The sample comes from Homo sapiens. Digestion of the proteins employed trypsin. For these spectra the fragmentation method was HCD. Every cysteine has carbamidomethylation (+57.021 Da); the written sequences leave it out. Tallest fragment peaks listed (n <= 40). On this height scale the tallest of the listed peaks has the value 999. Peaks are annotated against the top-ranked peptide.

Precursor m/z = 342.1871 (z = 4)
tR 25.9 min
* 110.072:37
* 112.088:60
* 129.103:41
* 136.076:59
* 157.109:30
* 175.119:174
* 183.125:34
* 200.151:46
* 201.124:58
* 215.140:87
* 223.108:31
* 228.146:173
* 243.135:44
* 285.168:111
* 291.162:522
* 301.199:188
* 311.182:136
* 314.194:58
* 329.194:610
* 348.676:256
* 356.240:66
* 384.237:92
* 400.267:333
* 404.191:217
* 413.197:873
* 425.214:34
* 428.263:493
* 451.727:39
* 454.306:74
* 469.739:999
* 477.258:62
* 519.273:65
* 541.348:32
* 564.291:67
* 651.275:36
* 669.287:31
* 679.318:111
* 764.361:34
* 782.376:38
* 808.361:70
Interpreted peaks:
mz,ion
175.119,y1
291.162,y4++
348.676,y5++
413.197,y6++
469.739,y7++
519.273,y8++
228.146,b2
329.194,b3
428.263,b4
541.348,b5
157.109,y1-H2O
314.194,y2-NH3
477.258,y3-NH3
564.291,y4-NH3
679.318,y5-NH3
808.361,y6-NH3
404.191,y6-H2O++
311.182,b3-H2O
200.151,a2
301.199,a3
400.267,a4
201.124,int. TV
215.140,int. LE-CO
243.135,int. LE
112.088,imm. R-NH3
136.076,imm. Y
Matches:
- RATVLEDSYRR: 99%
Formula: C57H96N20O19 | Theoretical neutral mass: 1364.7161 Da | Precursor mass error: +2.4 ppm | Bond coverage: 7 of 10 | Precursor neutral mass: 1364.719 Da | Residues the ladder does not order: R1-A2, S8-R10